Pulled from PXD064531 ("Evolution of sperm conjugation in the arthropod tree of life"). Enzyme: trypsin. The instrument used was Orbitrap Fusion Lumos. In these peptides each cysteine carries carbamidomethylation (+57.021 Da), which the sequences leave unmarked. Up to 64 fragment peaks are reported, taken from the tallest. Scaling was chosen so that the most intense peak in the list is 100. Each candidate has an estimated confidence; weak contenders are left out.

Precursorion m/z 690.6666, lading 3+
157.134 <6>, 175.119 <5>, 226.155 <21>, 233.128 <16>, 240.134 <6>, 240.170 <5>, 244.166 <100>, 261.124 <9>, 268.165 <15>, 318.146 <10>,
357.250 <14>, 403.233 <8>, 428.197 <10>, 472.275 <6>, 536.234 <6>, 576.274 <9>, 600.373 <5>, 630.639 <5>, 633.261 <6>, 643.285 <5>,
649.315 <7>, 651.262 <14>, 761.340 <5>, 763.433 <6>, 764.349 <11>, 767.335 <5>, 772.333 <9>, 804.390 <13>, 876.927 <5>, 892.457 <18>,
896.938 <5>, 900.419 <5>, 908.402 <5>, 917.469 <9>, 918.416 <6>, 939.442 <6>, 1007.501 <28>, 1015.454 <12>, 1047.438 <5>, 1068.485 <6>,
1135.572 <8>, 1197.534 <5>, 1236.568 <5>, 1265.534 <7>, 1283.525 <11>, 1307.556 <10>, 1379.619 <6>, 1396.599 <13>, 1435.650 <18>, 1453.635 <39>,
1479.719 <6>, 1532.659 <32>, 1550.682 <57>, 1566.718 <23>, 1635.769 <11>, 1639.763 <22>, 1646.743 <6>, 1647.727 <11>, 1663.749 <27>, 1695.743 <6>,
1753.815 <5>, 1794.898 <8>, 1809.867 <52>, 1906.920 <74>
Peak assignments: y(2)-H2O+ 226.16; a(2)+ 233.13; y(2)+ 244.17; b(2)+ 261.12; internal-PGL 268.17; b(3)+ 318.15; y(3)+ 357.25; internal-PGLC 428.20; y(4)+ 472.28; internal-KDEY 536.23; y(5)+ 600.37; internal-PGLCTN 643.29; y(6)+ 763.43; y(14)++ 876.93; y(8)+ 1007.50; b(11)+ 1307.56; y(12)+ 1479.72; y(13)+ 1639.76; b(14)-H2O+ 1695.74; y(15)+ 1809.87; y(16)+ 1906.92
Peptide: YPGLCTNEKDEYKDIPK, probability 99%
Molecular formula: C91H140N22O31S
Precursor mass error: +0.2 ppm
Cleavages seen: 11 of 16
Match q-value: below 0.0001